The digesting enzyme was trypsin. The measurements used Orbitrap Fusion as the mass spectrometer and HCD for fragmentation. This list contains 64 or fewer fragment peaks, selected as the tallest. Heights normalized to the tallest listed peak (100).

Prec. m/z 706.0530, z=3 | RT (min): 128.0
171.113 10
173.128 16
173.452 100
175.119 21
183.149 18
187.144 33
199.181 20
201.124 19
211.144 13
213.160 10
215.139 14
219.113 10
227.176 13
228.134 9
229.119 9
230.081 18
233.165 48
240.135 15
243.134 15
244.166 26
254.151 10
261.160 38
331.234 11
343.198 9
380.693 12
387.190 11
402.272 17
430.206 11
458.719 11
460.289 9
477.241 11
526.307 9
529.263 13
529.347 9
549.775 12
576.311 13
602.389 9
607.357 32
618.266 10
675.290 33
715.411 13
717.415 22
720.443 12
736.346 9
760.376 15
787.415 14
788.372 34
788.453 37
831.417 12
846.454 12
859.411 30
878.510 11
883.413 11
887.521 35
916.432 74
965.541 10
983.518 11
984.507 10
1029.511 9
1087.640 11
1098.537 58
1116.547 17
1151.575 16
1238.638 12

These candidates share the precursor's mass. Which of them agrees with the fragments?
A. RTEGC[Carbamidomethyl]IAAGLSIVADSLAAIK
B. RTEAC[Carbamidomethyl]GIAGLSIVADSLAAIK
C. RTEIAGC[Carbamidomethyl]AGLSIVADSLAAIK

Choice B (RTEAC[Carbamidomethyl]GIAGLSIVADSLAAIK).

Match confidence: 99%
Ions assigned:
- y3+, 331.234
- y4+, 402.272
- y6+, 602.389
- y7+, 717.415
- y8+, 788.453
- y9+, 887.521
- y11+, 1087.640
- b5+, 618.266
- b6+, 675.290
- b7+, 788.372
- b8+, 859.411
- b8++, 430.206
- b9+, 916.432
- b9++, 458.719
- b10+, 1029.511
- b11+, 1116.547
- b11-H2O+, 1098.537
- b11-H2O++, 549.775
- a7+, 760.376
- a8+, 831.417
- int SLAA, 343.198
- int ADSL, 387.190